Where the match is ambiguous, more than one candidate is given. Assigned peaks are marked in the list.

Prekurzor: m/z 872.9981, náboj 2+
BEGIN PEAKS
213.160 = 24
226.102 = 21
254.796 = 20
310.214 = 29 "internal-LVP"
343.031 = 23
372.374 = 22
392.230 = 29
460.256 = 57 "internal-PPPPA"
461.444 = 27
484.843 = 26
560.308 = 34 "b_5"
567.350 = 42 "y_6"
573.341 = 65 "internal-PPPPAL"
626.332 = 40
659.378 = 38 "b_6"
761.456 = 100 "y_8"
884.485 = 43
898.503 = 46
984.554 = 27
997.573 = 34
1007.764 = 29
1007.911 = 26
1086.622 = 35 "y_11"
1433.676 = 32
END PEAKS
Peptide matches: {"FELGLVPDIPPPPALVA": "90%"}
Calculated monoisotopic mass: 1743.9811 Da | Mass error: +0.3 ppm | Share of listed intensity explained: 46% | Protein: Nucleoporin NUP42 (NUP42, P49686) | Organism: Saccharomyces cerevisiae | Measured neutral mass: 1743.982 Da | Order taken from the database: F1-L5, P7-I9, P12-A17

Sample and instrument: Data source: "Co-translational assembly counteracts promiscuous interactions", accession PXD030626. Source organism: Saccharomyces cerevisiae. Sample details: material: affinity pull-down eluate. Digest: trypsin. Data were collected on Orbitrap Fusion Lumos. Where isotope peaks gave a fragment's charge, it was converted to its singly charged m/z.